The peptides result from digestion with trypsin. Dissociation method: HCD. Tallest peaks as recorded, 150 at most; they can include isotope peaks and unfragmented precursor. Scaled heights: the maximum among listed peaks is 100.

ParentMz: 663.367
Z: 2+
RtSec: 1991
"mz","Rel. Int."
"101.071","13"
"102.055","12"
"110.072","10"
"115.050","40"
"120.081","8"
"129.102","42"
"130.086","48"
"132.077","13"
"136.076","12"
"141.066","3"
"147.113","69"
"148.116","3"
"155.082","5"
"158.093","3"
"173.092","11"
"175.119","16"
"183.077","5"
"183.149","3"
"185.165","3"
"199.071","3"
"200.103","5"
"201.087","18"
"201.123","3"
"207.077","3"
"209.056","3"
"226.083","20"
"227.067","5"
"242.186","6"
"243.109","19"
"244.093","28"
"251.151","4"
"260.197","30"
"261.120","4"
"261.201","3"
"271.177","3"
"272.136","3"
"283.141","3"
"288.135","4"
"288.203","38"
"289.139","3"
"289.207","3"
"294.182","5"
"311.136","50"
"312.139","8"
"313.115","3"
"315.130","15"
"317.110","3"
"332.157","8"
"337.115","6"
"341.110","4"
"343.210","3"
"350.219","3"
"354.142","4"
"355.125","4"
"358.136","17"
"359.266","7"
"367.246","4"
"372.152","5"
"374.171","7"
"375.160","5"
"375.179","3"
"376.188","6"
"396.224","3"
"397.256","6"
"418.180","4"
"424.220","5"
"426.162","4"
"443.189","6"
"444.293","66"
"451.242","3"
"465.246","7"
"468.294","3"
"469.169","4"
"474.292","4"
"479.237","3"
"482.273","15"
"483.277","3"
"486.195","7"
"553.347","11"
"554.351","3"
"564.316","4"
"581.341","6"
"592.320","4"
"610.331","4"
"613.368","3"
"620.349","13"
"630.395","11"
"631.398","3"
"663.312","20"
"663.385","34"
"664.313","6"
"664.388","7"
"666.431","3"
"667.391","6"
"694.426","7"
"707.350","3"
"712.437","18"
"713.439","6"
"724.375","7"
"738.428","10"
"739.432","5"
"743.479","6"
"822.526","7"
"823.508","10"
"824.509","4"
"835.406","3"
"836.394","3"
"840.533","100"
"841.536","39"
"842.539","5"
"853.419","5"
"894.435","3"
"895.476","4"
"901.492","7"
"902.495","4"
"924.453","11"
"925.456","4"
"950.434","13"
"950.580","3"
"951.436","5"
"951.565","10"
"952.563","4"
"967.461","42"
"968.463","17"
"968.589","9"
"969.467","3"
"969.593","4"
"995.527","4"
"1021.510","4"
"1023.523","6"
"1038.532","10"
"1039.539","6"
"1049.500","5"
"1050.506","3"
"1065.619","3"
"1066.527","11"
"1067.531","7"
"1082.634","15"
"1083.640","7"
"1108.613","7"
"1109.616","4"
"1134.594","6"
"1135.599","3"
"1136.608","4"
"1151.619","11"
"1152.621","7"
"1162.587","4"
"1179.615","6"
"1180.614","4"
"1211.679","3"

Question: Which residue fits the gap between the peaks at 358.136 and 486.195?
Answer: Peak-to-peak difference 128.059; matches glutamine (Q), residue mass 128.059.

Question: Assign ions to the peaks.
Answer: 147.113 = y1+, 260.197 = y2+, 359.266 = y3+, 474.292 = y4+, 630.395 = y5+, 743.479 = y6+, 840.533 = y7+, 968.589 = y8+, 1082.634 = y9+, 1211.679 = y10+, 115.050 = b1+, 244.093 = b2+, 358.136 = b3+, 486.195 = b4+, 967.461 = b8+, 1066.527 = b9+, 1179.615 = b10+, 129.102 = y1-H2O+, 130.086 = y1-NH3+, 242.186 = y2-H2O+, 613.368 = y5-NH3+, 822.526 = y7-H2O+, 823.508 = y7-NH3+, 950.580 = y8-H2O+, 951.565 = y8-NH3+, 226.083 = b2-H2O+, 341.110 = b3-NH3+, 469.169 = b4-NH3+, 835.406 = b7-NH3+, 950.434 = b8-NH3+, 1049.500 = b9-NH3+, 1162.587 = b10-NH3+, 1038.532 = a9+, 1151.619 = a10+, 243.109 = internal NQ, 272.136 = internal RD, 354.142 = internal ENQ-H2O, 367.246 = internal PIR, 372.152 = internal ENQ, 482.273 = internal PIRD, 581.341 = internal PIRDV, 694.426 = internal PIRDVL, 101.071 = immonium Q, 102.055 = immonium E, 148.116 = y1+ iso1, 261.201 = y2+ iso1, 483.277 = internal PIRD iso1, 631.398 = y5+ iso1, 824.509 = y7-NH3+ iso1, 841.536 = y7+ iso1, 842.539 = y7+ iso2, 951.436 = b8-NH3+ iso1, 952.563 = y8-NH3+ iso1, 968.463 = b8+ iso1, 969.467 = b8+ iso2, 969.593 = y8+ iso1, 1039.539 = a9+ iso1, 1050.506 = b9-NH3+ iso1, 1067.531 = b9+ iso1, 1083.640 = y9+ iso1, 1152.621 = a10+ iso1, 1180.614 = b10+ iso1

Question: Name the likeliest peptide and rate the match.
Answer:
1) [Carbamyl]-AENQPIRDVLK: very high

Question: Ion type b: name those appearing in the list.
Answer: b1, b2, b3, b4, b8, b9 and b10.

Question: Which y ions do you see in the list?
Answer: y1, y2, y3, y4, y5, y6, y7, y8, y9 and y10.

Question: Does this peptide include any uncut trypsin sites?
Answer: The chain stayed uncut after R7, which makes 1.

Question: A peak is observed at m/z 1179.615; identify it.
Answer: m/z 1179.615 is assigned as b10+, that is, the first 10 residues (AENQPIRDVL), charge 1+.